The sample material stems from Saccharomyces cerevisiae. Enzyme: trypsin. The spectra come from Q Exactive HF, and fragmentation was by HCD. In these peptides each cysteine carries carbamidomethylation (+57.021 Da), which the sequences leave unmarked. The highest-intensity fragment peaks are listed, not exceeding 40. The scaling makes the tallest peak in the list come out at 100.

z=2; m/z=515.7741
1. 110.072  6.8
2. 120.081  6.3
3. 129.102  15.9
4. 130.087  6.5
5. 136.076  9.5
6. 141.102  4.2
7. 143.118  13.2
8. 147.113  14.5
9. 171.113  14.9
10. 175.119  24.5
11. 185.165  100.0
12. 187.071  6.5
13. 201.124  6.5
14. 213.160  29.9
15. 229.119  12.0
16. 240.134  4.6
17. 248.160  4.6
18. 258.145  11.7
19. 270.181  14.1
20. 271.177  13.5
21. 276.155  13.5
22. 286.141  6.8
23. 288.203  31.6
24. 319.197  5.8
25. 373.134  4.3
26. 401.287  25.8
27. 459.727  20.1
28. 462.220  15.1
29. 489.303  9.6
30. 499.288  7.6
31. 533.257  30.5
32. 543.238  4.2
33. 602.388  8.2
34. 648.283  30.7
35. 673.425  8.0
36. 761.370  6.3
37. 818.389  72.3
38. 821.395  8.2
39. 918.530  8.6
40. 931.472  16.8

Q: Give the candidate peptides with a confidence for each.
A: VLGIDAGEEK - firm

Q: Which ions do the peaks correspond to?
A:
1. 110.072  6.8 [?]
2. 120.081  6.3 [?]
3. 129.102  15.9 [y1-H2O]
4. 130.087  6.5 [y1-NH3]
5. 136.076  9.5 [?]
6. 141.102  4.2 [?]
7. 143.118  13.2 [int(LG-CO)]
8. 147.113  14.5 [y1]
9. 171.113  14.9 [int(LG)]
10. 175.119  24.5 [?]
11. 185.165  100.0 [a2]
12. 187.071  6.5 [int(DA)]
13. 201.124  6.5 [int(ID-CO)]
14. 213.160  29.9 [b2]
15. 229.119  12.0 [int(ID)]
16. 240.134  4.6 [?]
17. 248.160  4.6 [?]
18. 258.145  11.7 [y2-H2O]
19. 270.181  14.1 [b3]
20. 271.177  13.5 [?]
21. 276.155  13.5 [y2]
22. 286.141  6.8 [int(GID)]
23. 288.203  31.6 [?]
24. 319.197  5.8 [?]
25. 373.134  4.3 [int(DAGE)]
26. 401.287  25.8 [?]
27. 459.727  20.1 [?]
28. 462.220  15.1 [y4]
29. 489.303  9.6 [?]
30. 499.288  7.6 [?]
31. 533.257  30.5 [y5]
32. 543.238  4.2 [?]
33. 602.388  8.2 [?]
34. 648.283  30.7 [y6]
35. 673.425  8.0 [?]
36. 761.370  6.3 [y7]
37. 818.389  72.3 [y8]
38. 821.395  8.2 [?]
39. 918.530  8.6 [?]
40. 931.472  16.8 [y9]

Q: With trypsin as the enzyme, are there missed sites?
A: Count: 0.

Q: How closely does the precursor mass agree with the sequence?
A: Since the calculated m/z is 515.7744, the error works out to -0.6 ppm.

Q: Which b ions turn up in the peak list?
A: b2 and b3.

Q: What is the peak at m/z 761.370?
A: At m/z 761.370 the ion is y7, which denotes the last 7 residues (IDAGEEK), charge 1+.